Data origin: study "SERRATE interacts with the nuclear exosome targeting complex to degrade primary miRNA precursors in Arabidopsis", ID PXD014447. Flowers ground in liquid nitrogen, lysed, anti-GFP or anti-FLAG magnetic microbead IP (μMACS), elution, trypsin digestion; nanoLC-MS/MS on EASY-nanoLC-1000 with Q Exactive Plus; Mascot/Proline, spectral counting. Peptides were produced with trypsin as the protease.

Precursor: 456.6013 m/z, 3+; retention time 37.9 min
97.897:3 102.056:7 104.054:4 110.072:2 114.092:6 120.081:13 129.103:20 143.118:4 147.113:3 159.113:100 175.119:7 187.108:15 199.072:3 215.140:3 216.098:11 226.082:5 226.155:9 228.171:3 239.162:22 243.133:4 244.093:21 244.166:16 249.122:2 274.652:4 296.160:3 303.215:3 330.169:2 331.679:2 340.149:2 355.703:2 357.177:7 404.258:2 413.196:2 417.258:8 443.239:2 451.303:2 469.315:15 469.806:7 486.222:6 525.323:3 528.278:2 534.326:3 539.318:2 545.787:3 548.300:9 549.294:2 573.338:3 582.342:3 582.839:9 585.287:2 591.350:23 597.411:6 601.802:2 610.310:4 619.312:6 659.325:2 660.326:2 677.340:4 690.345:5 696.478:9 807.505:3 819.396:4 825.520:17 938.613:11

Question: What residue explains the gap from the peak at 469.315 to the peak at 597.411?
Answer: Spacing 128.096 -> lysine (K), residue mass 128.095.

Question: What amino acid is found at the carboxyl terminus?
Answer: It is lysine (K).

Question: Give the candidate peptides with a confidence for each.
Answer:
1. SVNEIEVKPKPK (high)

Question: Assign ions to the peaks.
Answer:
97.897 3 none
102.056 7 imm. E
104.054 4 none
110.072 2 none
114.092 6 none
120.081 13 none
129.103 20 y1-H2O
143.118 4 none
147.113 3 y1
159.113 100 a2
175.119 7 none
187.108 15 b2
199.072 3 none
215.140 3 int. EI-CO
216.098 11 int. NE-CO
226.082 5 int. NE-H2O
226.155 9 y2-H2O
228.171 3 int. VK
239.162 22 none
243.133 4 int. EI
244.093 21 int. NE
244.166 16 y2
249.122 2 none
274.652 4 none
296.160 3 none
303.215 3 none
330.169 2 none
331.679 2 none
340.149 2 none
355.703 2 none
357.177 7 int. NEI
404.258 2 y7-H2O(2+)
413.196 2 none
417.258 8 none
443.239 2 none
451.303 2 y4-H2O
469.315 15 y4
469.806 7 y8(2+)
486.222 6 int. NEIE
525.323 3 y9-H2O(2+)
528.278 2 none
534.326 3 y9(2+)
539.318 2 none
545.787 3 none
548.300 9 none
549.294 2 none
573.338 3 none
582.342 3 y10-H2O(2+)
582.839 9 y10-NH3(2+)
585.287 2 none
591.350 23 y10(2+)
597.411 6 y5
601.802 2 none
610.310 4 none
619.312 6 none
659.325 2 none
660.326 2 none
677.340 4 none
690.345 5 none
696.478 9 y6
807.505 3 y7-H2O
819.396 4 none
825.520 17 y7
938.613 11 y8

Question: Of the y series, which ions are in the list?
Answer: y1, y2, y4, y5, y6, y7, y8, y9 and y10.